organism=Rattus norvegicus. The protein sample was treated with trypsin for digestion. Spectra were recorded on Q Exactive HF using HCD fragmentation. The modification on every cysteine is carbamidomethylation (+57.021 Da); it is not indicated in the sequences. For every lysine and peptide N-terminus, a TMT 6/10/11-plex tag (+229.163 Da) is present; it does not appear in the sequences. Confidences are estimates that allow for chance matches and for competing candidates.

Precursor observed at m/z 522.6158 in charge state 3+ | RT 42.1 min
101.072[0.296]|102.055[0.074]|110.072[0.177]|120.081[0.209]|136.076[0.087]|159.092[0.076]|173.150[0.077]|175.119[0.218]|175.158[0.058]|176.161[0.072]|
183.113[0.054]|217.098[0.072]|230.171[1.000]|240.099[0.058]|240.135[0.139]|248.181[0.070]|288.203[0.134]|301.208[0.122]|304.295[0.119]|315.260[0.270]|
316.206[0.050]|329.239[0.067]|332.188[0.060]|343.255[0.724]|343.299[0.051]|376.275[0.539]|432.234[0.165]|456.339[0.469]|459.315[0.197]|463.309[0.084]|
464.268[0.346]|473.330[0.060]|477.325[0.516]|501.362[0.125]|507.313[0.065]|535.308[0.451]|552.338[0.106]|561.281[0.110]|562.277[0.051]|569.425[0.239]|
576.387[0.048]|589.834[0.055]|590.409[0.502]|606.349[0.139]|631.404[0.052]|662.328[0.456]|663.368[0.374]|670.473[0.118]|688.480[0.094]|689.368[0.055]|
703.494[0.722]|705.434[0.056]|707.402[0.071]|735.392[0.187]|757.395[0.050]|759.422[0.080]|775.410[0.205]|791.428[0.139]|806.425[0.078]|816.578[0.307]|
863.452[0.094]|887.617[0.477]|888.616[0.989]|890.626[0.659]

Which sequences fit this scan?
AYAQQLTEWAR
Confidence in the match: 99%
Could also be: -

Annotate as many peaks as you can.
mz,ion
101.072,imm. Q
102.055,imm. E
136.076,imm. Y
159.092,imm. W
175.119,y1
230.171,cleaved tag
301.208,b1
432.234,y3
464.268,b2
507.313,a3
535.308,b3
561.281,y4
662.328,y5
663.368,b4
757.395,y6-H2O
775.410,y6
791.428,b5

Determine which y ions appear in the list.
y1, y3, y4, y5 and y6.

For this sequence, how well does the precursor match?
Calc. m/z 522.6140, error +3.5 ppm.